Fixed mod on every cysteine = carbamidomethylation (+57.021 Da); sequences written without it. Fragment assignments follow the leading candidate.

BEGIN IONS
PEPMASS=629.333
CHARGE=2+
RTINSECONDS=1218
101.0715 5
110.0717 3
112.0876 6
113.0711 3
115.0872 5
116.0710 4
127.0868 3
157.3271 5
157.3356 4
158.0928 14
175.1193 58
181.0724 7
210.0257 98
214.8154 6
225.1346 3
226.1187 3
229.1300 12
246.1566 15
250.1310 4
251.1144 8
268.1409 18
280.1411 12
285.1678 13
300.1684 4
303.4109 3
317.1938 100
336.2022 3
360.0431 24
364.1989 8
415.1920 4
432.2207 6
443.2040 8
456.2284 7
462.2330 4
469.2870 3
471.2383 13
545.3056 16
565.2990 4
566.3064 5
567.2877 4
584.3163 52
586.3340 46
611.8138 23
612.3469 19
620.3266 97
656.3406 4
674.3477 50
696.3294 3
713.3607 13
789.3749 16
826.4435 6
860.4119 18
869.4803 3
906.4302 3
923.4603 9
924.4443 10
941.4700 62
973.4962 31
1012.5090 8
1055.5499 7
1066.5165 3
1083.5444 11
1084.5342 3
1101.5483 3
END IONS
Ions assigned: 175.12 y1; 246.16 y2; 317.19 y3; 432.22 y4; 545.31 y5; 674.35 y6; 789.37 y7; 860.41 y8; 973.50 y9; 565.30 y10^2; 285.17 b2; 469.29 b4; 584.32 b5; 713.36 b6; 826.44 b7; 941.47 b8; 471.24 b8^2; 1012.51 b9; 1083.54 b10; 158.09 y1-NH3; 229.13 y2-NH3; 300.17 y3-NH3; 415.19 y4-NH3; 656.34 y6-H2O; 268.14 b2-NH3; 566.31 b5-H2O; 567.29 b5-NH3; 696.33 b6-NH3; 923.46 b8-H2O; 924.44 b8-NH3; 462.23 b8-H2O^2; 1066.52 b10-NH3; 101.07 a1; 1055.55 a10; 620.33 p-H2O^2; 112.09 imm R-NH3
Plausible peptides:
* QRLADELDAAR [0.99]
Modifications: none
Molecular formula: C51H88N18O19
Calculated mass: 1256.6473 Da
Intensity explained: 68%
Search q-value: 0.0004
Protein: Putative Outer membrane protein, OmpA/MotB family (NITINOP_3176, A0A0S4L0I5)

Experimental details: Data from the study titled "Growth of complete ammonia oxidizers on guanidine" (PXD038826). The biological material was derived from Candidatus Nitrospira inopinata. Digest: trypsin. The spectra come from Q Exactive HF, and fragmentation was by HCD.